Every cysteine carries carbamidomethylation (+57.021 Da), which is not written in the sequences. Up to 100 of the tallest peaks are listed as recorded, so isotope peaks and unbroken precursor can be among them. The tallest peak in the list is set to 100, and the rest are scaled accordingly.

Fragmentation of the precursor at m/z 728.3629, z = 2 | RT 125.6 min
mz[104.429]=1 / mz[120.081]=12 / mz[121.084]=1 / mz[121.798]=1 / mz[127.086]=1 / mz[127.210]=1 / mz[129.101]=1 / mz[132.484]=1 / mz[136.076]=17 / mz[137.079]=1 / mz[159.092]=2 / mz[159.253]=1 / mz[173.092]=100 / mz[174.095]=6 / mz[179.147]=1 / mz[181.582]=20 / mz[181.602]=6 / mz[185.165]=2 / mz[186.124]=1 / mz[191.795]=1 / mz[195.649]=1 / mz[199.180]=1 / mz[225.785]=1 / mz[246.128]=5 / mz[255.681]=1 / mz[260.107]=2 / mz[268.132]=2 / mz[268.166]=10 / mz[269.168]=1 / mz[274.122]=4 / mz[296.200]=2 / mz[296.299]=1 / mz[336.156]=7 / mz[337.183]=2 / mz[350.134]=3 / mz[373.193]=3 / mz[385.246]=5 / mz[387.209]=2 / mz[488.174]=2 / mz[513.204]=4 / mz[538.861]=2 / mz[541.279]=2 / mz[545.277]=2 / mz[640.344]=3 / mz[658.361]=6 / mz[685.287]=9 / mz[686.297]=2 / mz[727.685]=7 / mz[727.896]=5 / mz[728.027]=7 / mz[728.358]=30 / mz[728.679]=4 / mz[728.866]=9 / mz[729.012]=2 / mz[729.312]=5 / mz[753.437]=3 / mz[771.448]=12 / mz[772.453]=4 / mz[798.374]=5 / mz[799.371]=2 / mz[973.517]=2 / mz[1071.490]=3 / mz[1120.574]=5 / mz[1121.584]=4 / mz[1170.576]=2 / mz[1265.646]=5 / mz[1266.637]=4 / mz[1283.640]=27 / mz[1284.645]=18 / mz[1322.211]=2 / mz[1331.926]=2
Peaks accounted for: 336.156 y3+ +YPG; 685.287 y6+ +SDF; 798.374 y7+ +I; 1071.490 y9+ +CL; 173.092 b2+ +AT; 385.246 b4+ +LV; 545.277 b5+ +C; 658.361 b6+ +L; 771.448 b7+ +I; 973.517 b9+ +SD; 1120.574 b10+ +F; 1283.640 b11+ +Y; 268.166 b3-H2O+; 640.344 b6-H2O+; 753.437 b7-H2O+; 246.128 internal CL-CO; 260.107 internal VC; 274.122 internal CL; 350.134 internal SDF; 373.193 internal LVC; 387.209 internal CLI; 513.204 internal SDFY; 120.081 Imm-F; 136.076 Imm-Y; 121.084 Imm-F iso1; 137.079 Imm-Y iso1; 174.095 b2+ iso1; 269.168 b3-H2O+ iso1; 772.453 b7+ iso1; 799.371 y7+ iso1; 1121.584 b10+ iso1; 1284.645 b11+ iso1
Top candidate: ATLVCLISDFYPG
Confidence: very high, 99%
Modifications: only the fixed ones
Calculated monoisotopic mass: 1454.7116 Da
Mass error: -0.2 ppm
Share of listed intensity explained: 67%
Bonds covered: 8 of 12
Observed mass: 1454.711 Da
Cleavage: one end was not made by the enzyme
Order not shown by the fragments: A1-T2, L3-V4, S8-D9, P12-G13

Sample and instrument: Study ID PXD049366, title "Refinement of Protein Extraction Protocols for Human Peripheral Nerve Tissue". The sample is from Homo sapiens. Sample details: material: sural nerve tissue, fresh frozen; extract: 8 M urea, Bioruptor sonication. Protein digestion was performed with trypsin. How were the spectra acquired? On Orbitrap Eclipse, using HCD.